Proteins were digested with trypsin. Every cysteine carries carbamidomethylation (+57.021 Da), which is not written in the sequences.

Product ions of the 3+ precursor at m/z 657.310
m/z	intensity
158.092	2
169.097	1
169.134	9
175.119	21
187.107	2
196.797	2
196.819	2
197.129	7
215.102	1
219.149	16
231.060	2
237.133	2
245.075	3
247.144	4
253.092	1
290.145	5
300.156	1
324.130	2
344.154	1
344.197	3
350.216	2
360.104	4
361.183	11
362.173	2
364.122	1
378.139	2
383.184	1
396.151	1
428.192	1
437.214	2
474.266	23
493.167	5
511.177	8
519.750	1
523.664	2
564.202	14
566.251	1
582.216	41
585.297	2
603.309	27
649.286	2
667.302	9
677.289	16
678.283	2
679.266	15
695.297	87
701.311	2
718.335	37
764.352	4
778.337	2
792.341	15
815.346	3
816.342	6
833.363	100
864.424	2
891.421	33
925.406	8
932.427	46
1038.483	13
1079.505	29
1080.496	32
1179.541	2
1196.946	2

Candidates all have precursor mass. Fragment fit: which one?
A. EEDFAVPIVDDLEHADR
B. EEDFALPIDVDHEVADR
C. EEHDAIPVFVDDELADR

C
Looking at matched b and y ions, we get 3 for A, 3 for B and 17 for C.

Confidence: confident, 99%
Annotation: [(158.092, "y1-17"), (169.134, "int(PV-28)"), (175.119, "y1"), (187.107, "int(VD-28)"), (197.129, "int(PV)"), (215.102, "int(VD)"), (219.149, "int(VF-28)"), (231.060, "int(DD)"), (245.075, "int(DE)"), (247.144, "int(VF)"), (253.092, "int(HD)"), (290.145, "y2"), (300.156, "int(DAI)"), (324.130, "int(HDA)"), (344.154, "y3-17"), (344.197, "int(PVF)"), (360.104, "int(DDE)"), (361.183, "y3"), (362.173, "int(FVD)"), (378.139, "b3-18"), (396.151, "b3"), (437.214, "b8-18^2+"), (474.266, "y4"), (493.167, "b4-18"), (511.177, "b4"), (519.750, "b9^2+"), (564.202, "b5-18"), (582.216, "b5"), (585.297, "y5-18"), (603.309, "y5"), (667.302, "a6"), (677.289, "b6-18"), (695.297, "b6"), (701.311, "y6-17"), (718.335, "y6"), (764.352, "a7"), (792.341, "b7"), (815.346, "y7-18"), (816.342, "y7-17"), (833.363, "y7"), (891.421, "b8"), (932.427, "y8"), (1038.483, "b9"), (1079.505, "y9")]